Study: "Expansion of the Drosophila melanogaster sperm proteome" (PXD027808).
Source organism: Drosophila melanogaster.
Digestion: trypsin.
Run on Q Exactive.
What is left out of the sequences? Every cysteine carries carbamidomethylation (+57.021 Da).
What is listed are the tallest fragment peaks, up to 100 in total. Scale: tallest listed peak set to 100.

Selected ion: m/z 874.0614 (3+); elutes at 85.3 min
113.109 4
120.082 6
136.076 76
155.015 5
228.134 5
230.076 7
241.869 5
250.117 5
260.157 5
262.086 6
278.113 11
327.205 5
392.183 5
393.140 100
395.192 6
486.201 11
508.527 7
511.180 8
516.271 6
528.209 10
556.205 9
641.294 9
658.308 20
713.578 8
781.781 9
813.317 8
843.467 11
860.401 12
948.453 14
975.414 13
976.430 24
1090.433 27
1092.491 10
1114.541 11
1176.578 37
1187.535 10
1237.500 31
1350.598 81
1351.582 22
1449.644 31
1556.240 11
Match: YNDYIGAM[Oxidation]NLVLFDDAMSHVCR
Conf.: secure
Not ruled out: n/a
Mods: oxidation on M8
Error: +2.6 ppm
Intensity explained: 72%
Bond coverage: 11 of 21
Protein match: Male fertility factor kl5 (kl-5, Q5LJN5)
Taxon: Drosophila melanogaster
Neutral mass: 2619.162 Da
Marked peaks: imm F at 120.082; imm Y at 136.076; NL internal at 228.134; ND internal at 230.076; a2 at 250.117; M[Oxidation]N internal at 262.086; b2 at 278.113; NLV internal at 327.205; DYI internal at 392.183; b3 at 393.140; a4 at 528.209; b4 at 556.205; y5-NH3 at 641.294; y5 at 658.308; y7 at 860.401; y8 at 975.414; y17++ at 976.430; y9 at 1090.433; y19++ at 1114.541; y10 at 1237.500; y11 at 1350.598; y12 at 1449.644